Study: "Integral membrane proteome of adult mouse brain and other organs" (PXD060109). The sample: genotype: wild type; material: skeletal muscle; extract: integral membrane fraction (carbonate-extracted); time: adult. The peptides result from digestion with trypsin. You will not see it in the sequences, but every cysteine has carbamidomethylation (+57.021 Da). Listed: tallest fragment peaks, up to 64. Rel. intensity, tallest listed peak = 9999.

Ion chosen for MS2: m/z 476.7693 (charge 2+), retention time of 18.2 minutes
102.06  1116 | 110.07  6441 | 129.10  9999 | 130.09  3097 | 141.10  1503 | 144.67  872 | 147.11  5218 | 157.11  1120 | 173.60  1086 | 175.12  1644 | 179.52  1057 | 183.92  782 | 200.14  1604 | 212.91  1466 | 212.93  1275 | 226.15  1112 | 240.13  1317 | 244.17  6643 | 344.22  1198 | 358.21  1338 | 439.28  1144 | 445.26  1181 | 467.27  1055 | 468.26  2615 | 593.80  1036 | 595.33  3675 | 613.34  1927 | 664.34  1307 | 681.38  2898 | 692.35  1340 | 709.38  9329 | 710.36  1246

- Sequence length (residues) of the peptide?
  The peptide is 8 residues long.

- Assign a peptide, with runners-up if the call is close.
  #1 RPNVQNPK: 0.98

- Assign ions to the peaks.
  {"129.10": "y1-H2O", "709.38": "b6", "244.17": "y2", "147.11": "y1", "595.33": "b5", "130.09": "y1-NH3", "681.38": "a6", "468.26": "p-NH3²⁺", "692.35": "b6-NH3", "358.21": "y3", "439.28": "a4", "226.15": "y2-H2O", "467.27": "b4"}

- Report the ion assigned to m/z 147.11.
  Assignment for m/z 147.11: y1, i.e. the last residue (K), charge 1+.

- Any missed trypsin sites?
  No, none.